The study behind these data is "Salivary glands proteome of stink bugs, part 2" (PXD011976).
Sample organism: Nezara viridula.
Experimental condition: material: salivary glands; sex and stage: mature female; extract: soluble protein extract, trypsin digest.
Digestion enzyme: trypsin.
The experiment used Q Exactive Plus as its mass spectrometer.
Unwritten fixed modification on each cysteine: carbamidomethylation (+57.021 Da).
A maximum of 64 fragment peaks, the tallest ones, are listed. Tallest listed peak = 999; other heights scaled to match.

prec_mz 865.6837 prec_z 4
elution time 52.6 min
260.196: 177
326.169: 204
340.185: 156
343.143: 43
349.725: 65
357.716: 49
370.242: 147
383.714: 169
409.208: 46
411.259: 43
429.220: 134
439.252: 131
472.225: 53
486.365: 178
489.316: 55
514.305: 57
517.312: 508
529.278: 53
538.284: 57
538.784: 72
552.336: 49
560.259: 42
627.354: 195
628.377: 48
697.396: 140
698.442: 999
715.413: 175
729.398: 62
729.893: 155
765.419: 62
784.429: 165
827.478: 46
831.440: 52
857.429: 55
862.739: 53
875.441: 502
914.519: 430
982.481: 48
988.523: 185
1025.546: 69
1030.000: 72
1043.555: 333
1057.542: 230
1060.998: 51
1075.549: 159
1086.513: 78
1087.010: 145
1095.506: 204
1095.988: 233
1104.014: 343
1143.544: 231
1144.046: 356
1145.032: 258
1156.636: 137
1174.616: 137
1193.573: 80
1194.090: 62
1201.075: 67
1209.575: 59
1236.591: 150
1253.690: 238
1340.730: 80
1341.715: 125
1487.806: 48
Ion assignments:
m/z 260.196: y2
m/z 486.365: y4
m/z 698.442: y6
m/z 349.725: y6(2+)
m/z 827.478: y7
m/z 914.519: y8
m/z 1043.555: y9
m/z 1156.636: y10
m/z 1253.690: y11
m/z 627.354: y11(2+)
m/z 1340.730: y12
m/z 1487.806: y13
m/z 1086.513: y18(2+)
m/z 1143.544: y19(2+)
m/z 1236.591: y21(2+)
m/z 370.242: b4
m/z 517.312: b5
m/z 715.413: b7
m/z 875.441: b8
m/z 988.523: b9
m/z 1075.549: b10
m/z 538.284: b10(2+)
m/z 1174.616: b11
m/z 1104.014: b19(2+)
m/z 1025.546: y9-H2O
m/z 697.396: b7-H2O
m/z 857.429: b8-H2O
m/z 429.220: b8-H2O(2+)
m/z 1057.542: b10-H2O
m/z 529.278: b10-H2O(2+)
m/z 1095.506: b19-NH3(2+)
m/z 489.316: a5
m/z 326.169: internal-PDL
m/z 340.185: internal-PLE
m/z 439.252: internal-PDLI
m/z 552.336: internal-PDLIL
m/z 538.784: b10(2+) iso1
m/z 1087.010: y18(2+) iso1
m/z 1144.046: y19(2+) iso1
First choice: KGIAFPTCISVNNCICHFSPLESEPDLILK
Probability: 99%
Modified residues: only the fixed ones
Molecular formula: C153H243N39O46S3
Mass error: +0.6 ppm
Share of listed intensity explained: 78%
Protein: Peptidase M24 domain-containing protein (NEZAVI_LOCUS12516, A0A9P0HM83)
Protein positions: 71-100
Species: Nezara viridula
Measured neutral mass: 3458.706 Da